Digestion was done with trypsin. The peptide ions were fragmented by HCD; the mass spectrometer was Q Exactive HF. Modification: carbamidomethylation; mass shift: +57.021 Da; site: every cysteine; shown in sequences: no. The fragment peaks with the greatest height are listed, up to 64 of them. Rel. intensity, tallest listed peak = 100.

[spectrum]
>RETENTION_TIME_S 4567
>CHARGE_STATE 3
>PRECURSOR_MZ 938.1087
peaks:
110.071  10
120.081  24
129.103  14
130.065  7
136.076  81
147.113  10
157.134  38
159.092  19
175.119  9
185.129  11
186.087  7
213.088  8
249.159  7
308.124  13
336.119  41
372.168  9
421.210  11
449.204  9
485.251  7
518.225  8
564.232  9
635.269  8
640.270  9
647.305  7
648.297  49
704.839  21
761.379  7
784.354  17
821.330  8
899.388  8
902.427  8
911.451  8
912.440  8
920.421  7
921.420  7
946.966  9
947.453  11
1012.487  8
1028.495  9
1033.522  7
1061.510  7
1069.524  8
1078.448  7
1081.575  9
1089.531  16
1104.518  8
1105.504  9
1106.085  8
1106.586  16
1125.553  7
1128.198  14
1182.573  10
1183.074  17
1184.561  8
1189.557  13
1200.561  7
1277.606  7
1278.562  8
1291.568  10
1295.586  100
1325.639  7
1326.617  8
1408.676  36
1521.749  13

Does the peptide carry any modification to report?
No, there is none to report.

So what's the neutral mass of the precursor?
2811.304 Da [(m/z − 1.00728) × 3].

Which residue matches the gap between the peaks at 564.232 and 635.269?
The gap is 71.037, which matches alanine (A), residue mass 71.037.

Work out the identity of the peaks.
y1 +K: 147.113
y6: 647.305
y7 +H: 784.354
y8 +D: 899.388
y9 +I: 1012.487
y12 +PGE: 1295.586
y12²⁺: 648.297
y13 +L: 1408.676
y13²⁺: 704.839
y14 +I: 1521.749
y14²⁺: 761.379
y16²⁺ +NW: 911.451
y17²⁺ +A: 946.966
y20²⁺ +GEV: 1089.531
y22²⁺ +DA: 1182.573
b3 +DGY: 336.119
b4 +L: 449.204
b5 +D: 564.232
b6 +A: 635.269
b8 +GE: 821.330
b12: 1291.568
y1-H2O: 129.103
y12-NH3: 1278.562
y16-H2O²⁺: 902.427
a3: 308.124
a4: 421.210
int AN: 186.087
int ANW: 372.168
int ANWI: 485.251
immonium H: 110.071
immonium Y: 136.076
immonium W: 159.092
y22²⁺ M+1: 1183.074

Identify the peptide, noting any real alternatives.
* DGYLDAGEVANWILPGEIDHADNEAK (99%)

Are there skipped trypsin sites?
None.

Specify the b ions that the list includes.
b3, b4, b5, b6, b8 and b12.